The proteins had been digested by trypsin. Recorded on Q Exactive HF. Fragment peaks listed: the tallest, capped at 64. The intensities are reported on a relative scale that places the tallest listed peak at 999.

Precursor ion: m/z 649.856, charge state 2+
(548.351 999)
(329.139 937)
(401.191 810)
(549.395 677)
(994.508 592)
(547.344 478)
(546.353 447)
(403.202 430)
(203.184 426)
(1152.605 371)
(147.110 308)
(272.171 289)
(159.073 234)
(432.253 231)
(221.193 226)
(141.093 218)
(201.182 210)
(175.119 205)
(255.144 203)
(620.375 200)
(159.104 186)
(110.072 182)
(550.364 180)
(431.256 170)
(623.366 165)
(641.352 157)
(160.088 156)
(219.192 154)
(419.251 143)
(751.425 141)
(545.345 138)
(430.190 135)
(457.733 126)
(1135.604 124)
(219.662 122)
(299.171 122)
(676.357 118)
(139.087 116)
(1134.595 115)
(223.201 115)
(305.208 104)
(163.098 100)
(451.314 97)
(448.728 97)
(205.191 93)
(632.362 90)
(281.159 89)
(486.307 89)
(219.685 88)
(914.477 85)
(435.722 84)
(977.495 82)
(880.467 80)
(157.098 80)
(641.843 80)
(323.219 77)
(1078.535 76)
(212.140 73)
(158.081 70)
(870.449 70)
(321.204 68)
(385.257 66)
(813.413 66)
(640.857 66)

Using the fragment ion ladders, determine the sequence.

The precursor appears at m/z 649.856 with charge 2+; its neutral mass is 1297.697 Da.

We read the y series from the C-terminus, starting from water plus a proton (19.018):
y1 175.119: +156.101 = R
y2 272.171: +97.052 = P
y3 385.257: +113.086 = L/I
y4 486.307: +101.050 = T
y5 623.366: +137.059 = H
y6 751.425: +128.059 = Q
y7 880.467: +129.042 = E
From the last y ion to the intact peptide (MH+): 418.24 = N with the terminal +304.21

b series, read from the N-terminus, starting from a proton (1.007):
b1 419.251: +418.244 = N with the terminal +304.21
b3 676.357: +257.106 = a gap that could be A + W, or E + Q
b4 813.413: +137.056 = H
b5 914.477: +101.064 = T
The last b ion falls 366.22 short of MH+ minus water, which corresponds to an open gap

Match = (+304.21)-NEQHTLPR, mass (calc.) = 1297.705 Da. The mass differences alone cannot distinguish L from I.

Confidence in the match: confident, 99%
Explained peaks:
110.07  imm. H
175.12  y1+
255.14  y2-NH3+
272.17  y2+
385.26  y3+
419.25  b1+
448.73  b5-H2O++
457.73  b5++
486.31  y4+
623.37  y5+
640.86  parent-H2O++
641.35  parent-NH3++
676.36  b3+
751.43  y6+
813.41  b4+
880.47  y7+
914.48  b5+